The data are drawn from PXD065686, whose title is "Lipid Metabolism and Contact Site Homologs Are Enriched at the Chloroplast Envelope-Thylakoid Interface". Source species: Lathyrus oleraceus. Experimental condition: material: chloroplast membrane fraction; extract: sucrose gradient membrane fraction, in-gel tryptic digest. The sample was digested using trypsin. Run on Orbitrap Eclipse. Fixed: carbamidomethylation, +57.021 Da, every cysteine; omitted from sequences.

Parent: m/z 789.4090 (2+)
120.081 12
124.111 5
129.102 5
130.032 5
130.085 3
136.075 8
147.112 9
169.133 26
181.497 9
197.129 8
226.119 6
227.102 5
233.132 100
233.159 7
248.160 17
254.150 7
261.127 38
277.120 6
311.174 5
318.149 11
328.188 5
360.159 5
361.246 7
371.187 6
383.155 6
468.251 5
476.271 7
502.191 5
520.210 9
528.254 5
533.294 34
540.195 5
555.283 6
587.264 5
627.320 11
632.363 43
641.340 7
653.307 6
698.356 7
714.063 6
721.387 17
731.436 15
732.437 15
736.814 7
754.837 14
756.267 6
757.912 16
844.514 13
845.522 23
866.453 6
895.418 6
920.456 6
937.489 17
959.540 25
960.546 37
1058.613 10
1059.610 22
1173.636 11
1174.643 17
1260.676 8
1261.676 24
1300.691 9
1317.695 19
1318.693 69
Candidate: M(+15.99)LGSDVDLVVGDITK - secure
Modified residues: oxidation on M1; Chemical formula: C67H116N16O25S; Monoisotopic mass: 1576.8018 Da; Explained intensity: 46%; Backbone bonds with an ion: 13 of 14; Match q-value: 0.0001; Precursor neutral mass: 1576.803 Da
Annotated peaks: 147.112 [y1], 248.160 [y2], 361.246 [y3], 476.271 [y4], 533.294 [y5], 632.363 [y6], 731.436 [y7], 844.514 [y8], 959.540 [y9], 1058.613 [y10], 1173.636 [y11], 1260.676 [y12], 1317.695 [y13], 261.127 [b2], 318.149 [b3], 520.210 [b5], 129.102 [y1-H2O], 130.085 [y1-NH3], 197.129 [b2-CH4SO], 254.150 [b3-CH4SO], 502.191 [b5-H2O], 233.132 [a2], 328.188 [internal VDL]